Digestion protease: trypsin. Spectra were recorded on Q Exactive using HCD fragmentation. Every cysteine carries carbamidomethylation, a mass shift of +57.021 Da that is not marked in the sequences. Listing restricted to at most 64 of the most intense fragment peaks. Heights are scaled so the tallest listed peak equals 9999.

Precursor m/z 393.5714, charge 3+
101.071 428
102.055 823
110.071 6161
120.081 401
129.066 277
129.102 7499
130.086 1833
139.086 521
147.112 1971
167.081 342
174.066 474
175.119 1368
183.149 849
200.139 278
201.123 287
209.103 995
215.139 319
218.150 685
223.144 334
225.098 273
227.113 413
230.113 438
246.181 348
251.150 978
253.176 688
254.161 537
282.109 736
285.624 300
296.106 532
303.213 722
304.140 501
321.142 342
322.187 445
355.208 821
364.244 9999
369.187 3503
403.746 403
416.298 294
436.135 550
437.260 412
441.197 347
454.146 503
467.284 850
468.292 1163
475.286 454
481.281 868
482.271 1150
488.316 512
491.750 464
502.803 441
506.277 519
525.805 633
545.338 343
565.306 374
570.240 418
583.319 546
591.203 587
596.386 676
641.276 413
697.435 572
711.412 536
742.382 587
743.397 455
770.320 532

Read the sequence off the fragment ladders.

Converting the precursor at m/z 393.5714 (3+) to neutral mass gives 1177.692 Da.

y ladder as read from the C-terminus, with water plus a proton (19.018) as the base:
y1 147.112: +128.094 = K
y2 218.150: +71.038 = A
y3 355.208: +137.058 = H
y4 468.292: +113.084 = L/I
y5 596.386: +128.094 = K
y6 697.435: +101.049 = T
The last y ion falls 481.26 short of MH+, which corresponds to a gap that this step does not resolve

b ladder as read from the N-terminus, with a proton (1.007) as the base:
b2 254.161: +253.154 = possibly P + R
b3 369.187: +115.026 = D
b4 482.271: +113.084 = L/I
b5 583.319: +101.048 = T
b6 711.412: +128.093 = K

From these steps alone: (253.154 Da)DLTKLHAK. Each L may be isoleucine.

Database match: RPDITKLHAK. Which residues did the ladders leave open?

RP accounts for the 253.154 gap (calc. 253.154).
Whole peptide: calculated 1177.693 Da, measured 1177.692.

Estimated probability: 0.99
Assignments:
  147.112 y1
  218.150 y2
  355.208 y3
  468.292 y4
  596.386 y5
  697.435 y6
  254.161 b2
  369.187 b3
  482.271 b4
  583.319 b5
  711.412 b6
  481.281 b8^2
  129.102 y1-H2O
  130.086 y1-NH3
  200.139 y2-H2O
  201.123 y2-NH3
  565.306 b5-H2O
  403.746 b7-H2O^2
  322.187 internal LHA
  110.071 H immonium